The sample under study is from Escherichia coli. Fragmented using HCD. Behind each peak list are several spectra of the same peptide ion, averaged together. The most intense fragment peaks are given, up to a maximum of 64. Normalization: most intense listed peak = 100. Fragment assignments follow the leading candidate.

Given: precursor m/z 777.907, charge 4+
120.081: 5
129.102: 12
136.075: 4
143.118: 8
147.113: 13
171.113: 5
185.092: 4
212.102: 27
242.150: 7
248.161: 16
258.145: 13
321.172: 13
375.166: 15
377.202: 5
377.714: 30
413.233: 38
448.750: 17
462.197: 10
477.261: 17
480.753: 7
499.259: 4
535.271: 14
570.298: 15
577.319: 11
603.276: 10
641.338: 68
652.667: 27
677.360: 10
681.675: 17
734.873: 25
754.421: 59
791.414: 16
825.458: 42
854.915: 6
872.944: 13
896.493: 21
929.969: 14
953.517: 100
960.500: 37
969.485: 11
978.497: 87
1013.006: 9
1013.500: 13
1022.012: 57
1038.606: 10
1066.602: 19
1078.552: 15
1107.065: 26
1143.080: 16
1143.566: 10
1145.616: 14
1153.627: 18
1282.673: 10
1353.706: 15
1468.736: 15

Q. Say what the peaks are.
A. 147.113: y(1)+ +K, 248.161: y(2)+ +T, 377.202: y(3)+ +E, 535.271: y(5)+ +SA, 960.500: y(9)+, 480.753: y(9)++, 1145.616: y(11)+ +GK, 1282.673: y(12)+ +H, 1353.706: y(13)+ +A, 677.360: y(13)++, 1468.736: y(14)+ +N(deam), 734.873: y(14)++, 791.414: y(15)++ +I, 872.944: y(16)++ +Y, 929.969: y(17)++ +N, 978.497: y(18)++ +P, 652.667: y(18)+++, 1022.012: y(19)++ +S, 681.675: y(19)+++, 1078.552: y(20)++ +I, 1107.065: y(21)++ +G, 499.259: b(4)+, 570.298: b(5)+ +A, 641.338: b(6)+ +A, 321.172: b(6)++, 754.421: b(7)+ +L, 377.714: b(7)++, 825.458: b(8)+ +A, 413.233: b(8)++, 896.493: b(9)+ +A, 448.750: b(9)++, 953.517: b(10)+ +G, 477.261: b(10)++, 1066.602: b(11)+ +I, 1153.627: b(12)+ +S, 577.319: b(12)++, 129.102: y(1)-H2O+, 969.485: y(18)-H2O++, 1013.006: y(19)-H2O++, 1013.500: y(19)-NH3++, 1038.606: a(11)+, 143.118: int GI-CO, 171.113: int GI, 185.092: int SP, 212.102: int PN, 242.150: int AGI, 258.145: int GIS, 375.166: int PNY, 462.197: int SPNY, 603.276: int PNYIN(deam), 136.075: immonium Y

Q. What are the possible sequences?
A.
- RLDNAALAAGISPNYIN(deam)AHGKPQSISAETK, 0.99

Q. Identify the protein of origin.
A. 4-alpha-glucanotransferase (malQ, P15977), residues 5 to 34.

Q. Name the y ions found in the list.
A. y1, y2, y3, y5, y9, y11, y12, y13, y14, y15, y16, y17, y18, y19, y20 and y21.

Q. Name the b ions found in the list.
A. b4, b5, b6, b7, b8, b9, b10, b11 and b12.

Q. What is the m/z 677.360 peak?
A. At m/z 677.360: y(13)++, corresponding to the last 13 residues (AHGKPQSISAETK), charge 2+.